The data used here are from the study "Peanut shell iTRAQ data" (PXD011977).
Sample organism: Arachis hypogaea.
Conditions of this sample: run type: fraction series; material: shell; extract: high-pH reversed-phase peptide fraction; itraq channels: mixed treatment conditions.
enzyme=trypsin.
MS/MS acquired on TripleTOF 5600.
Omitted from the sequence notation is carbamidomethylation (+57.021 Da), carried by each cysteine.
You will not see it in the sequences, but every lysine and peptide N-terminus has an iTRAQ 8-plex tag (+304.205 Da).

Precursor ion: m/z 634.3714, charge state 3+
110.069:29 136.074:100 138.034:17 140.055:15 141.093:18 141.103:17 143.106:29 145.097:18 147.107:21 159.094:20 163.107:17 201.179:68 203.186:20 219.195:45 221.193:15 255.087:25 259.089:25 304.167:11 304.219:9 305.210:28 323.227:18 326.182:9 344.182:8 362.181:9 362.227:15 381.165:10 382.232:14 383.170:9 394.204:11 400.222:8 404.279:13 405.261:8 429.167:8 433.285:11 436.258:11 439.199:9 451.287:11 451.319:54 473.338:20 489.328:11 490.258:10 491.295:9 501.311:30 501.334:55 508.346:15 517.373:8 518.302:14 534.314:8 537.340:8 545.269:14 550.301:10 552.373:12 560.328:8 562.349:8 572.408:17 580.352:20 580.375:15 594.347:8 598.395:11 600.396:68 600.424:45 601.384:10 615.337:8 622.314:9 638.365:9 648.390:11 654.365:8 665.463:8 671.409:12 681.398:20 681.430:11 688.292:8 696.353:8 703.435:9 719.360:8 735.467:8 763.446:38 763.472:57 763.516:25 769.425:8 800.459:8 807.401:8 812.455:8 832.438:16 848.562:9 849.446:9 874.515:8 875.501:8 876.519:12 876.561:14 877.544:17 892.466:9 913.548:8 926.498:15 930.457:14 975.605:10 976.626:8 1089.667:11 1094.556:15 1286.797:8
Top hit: PVVYLVNMTEK (very strong, 99%)
Modified residues: only the fixed ones
Formula: C73[13C]14H145N19[15N]2O23S
Mass error: -1.6 ppm
Share of listed intensity explained: 29%
Bond coverage: 9 of 10
Source protein: Obg-like ATPase 1 (Ahy_B04g069871, A0A444ZDX5)
Species: Arachis hypogaea
Measured neutral mass: 1900.092 Da
Fragment matches: 136.074 imm. Y | 451.319 y1 | 473.338 a2 | 501.334 b2 | 562.349 y2-H2O | 572.408 a3 | 580.352 y2 | 600.396 b3 | 681.398 y3 | 735.467 a4 | 763.472 b4 | 812.455 y4 | 876.561 b5 | 926.498 y5 | 975.605 b6 | 1089.667 b7